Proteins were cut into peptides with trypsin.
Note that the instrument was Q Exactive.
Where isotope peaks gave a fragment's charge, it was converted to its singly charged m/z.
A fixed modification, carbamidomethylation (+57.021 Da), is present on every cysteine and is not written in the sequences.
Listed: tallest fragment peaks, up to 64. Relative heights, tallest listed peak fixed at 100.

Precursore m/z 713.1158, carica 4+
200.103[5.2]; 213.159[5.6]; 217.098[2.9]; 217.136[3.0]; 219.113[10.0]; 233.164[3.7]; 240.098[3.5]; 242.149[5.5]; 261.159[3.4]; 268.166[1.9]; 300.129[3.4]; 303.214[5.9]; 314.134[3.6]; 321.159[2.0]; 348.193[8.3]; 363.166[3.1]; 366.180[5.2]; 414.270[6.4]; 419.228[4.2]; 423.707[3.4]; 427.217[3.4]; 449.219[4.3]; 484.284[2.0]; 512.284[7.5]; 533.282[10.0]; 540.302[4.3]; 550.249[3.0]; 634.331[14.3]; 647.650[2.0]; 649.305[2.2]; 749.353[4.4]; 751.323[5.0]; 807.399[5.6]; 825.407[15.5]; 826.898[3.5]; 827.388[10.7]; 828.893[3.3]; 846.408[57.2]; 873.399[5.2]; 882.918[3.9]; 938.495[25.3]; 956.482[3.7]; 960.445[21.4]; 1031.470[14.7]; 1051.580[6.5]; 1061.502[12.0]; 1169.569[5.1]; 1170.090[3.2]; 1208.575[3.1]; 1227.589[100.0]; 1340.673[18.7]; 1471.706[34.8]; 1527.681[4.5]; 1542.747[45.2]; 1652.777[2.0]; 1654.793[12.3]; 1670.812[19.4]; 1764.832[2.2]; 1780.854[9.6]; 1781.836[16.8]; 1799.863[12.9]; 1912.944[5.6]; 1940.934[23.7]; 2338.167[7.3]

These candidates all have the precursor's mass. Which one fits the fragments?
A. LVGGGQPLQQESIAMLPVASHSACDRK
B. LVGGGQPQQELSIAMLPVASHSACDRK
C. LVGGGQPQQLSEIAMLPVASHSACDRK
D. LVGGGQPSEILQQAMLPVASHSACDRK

D (LVGGGQPSEILQQAMLPVASHSACDRK).

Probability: 99%
Fragment assignments: 303.214: y2 | 649.305: y5 | 873.399: y7 | 1031.470: y9 | 1227.589: y11 | 1340.673: y12 | 1471.706: y13 | 1542.747: y14 | 1670.812: y15 | 956.482: y17^2 | 2338.167: y21 | 213.159: b2 | 512.284: b6 | 825.407: b9 | 938.495: b10 | 1051.580: b11 | 826.898: y15-18^2 | 827.388: y15-17^2 | 1780.854: y16-18 | 1781.836: y16-17 | 807.399: b9-18 | 200.103: int. QA | 242.149: int. LQ | 268.166: int. PVA | 300.129: int. GGGQ | 314.134: int. PSE | 427.217: int. PSEI | 540.302: int. PSEIL